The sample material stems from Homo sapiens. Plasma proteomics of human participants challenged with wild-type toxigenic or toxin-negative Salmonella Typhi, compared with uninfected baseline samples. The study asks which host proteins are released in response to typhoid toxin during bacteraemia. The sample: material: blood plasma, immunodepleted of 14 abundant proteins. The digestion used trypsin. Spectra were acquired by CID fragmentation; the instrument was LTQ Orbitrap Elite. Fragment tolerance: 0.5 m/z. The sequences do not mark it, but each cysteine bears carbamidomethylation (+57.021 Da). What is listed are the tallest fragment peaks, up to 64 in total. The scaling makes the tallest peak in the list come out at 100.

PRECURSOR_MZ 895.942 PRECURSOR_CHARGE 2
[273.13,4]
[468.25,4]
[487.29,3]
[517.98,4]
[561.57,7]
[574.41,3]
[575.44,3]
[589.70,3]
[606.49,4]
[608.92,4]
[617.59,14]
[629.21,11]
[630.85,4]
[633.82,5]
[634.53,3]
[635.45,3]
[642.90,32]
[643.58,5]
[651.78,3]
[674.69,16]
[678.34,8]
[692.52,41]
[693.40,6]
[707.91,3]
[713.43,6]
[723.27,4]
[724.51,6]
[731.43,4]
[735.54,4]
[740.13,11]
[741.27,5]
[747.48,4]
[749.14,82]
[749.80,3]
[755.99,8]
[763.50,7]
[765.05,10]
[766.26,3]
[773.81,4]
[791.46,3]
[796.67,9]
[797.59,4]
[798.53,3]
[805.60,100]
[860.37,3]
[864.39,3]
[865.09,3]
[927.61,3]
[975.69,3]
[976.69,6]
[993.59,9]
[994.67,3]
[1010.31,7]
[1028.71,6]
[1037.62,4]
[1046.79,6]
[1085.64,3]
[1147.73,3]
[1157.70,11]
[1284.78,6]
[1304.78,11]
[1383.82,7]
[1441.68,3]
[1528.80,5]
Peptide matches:
* YVSHFETEGPHVLLY | almost certain
Modifications: none
Calculated monoisotopic mass: 1789.8675 Da
Bond coverage: 10 of 14
Termini: one end was not made by the enzyme
Peak identities: y8 927.61, y9 1028.71, y10 1157.70, y11 1304.78, y13 1528.80, y13++ 765.05, b4 487.29, b5 634.53, b6 763.50, b7 864.39, b8 993.59, b10 1147.73, b11 1284.78, b11++ 642.90, b12 1383.82, b12++ 692.52, b13++ 749.14, y6-NH3 724.51, b8-H2O 975.69, b13-H2O++ 740.13, b14-H2O++ 796.67, a5 606.49, a6 735.54, b14++ or y14-H2O++ 805.60, b8 iso1 994.67